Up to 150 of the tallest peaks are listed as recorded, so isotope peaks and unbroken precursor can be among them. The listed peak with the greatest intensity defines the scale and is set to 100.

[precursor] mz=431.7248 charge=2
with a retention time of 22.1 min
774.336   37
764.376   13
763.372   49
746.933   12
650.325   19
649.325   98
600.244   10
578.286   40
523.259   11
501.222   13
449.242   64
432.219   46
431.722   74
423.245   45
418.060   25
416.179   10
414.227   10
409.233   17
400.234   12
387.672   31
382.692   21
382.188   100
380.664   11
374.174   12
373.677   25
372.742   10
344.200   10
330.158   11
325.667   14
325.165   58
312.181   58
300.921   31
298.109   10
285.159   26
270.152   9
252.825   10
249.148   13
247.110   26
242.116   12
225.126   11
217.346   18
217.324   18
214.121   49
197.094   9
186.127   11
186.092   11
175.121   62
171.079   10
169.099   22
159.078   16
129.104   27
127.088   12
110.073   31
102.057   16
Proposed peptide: VNAEHHR
How sure: 99%
PTMs: none; Molecular formula: C35H55N15O11; Share of listed intensity explained: 59%; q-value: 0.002; Observed mass: 861.435 Da; Cleavage: one end was not made by the enzyme
What each peak is:
175.121,y1
312.181,y2
449.242,y3
578.286,y4
649.325,y5
325.165,y5++
763.372,y6
382.188,y6++
214.121,b2
285.159,b3
373.677,y6-NH3++
197.094,b2-NH3
186.127,a2
431.722,parent++
186.092,internal NA
102.057,imm E
110.073,imm H
325.667,y5++ 13C
382.692,y6++ 13C
650.325,y5 13C
764.376,y6 13C

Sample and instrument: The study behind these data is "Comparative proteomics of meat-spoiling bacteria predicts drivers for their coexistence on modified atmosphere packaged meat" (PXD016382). Experimental condition: material: bacterial cells; medium: meat simulation medium; time: exponential growth phase. The protease used was trypsin. Instrument: Q Exactive HF-X, HCD.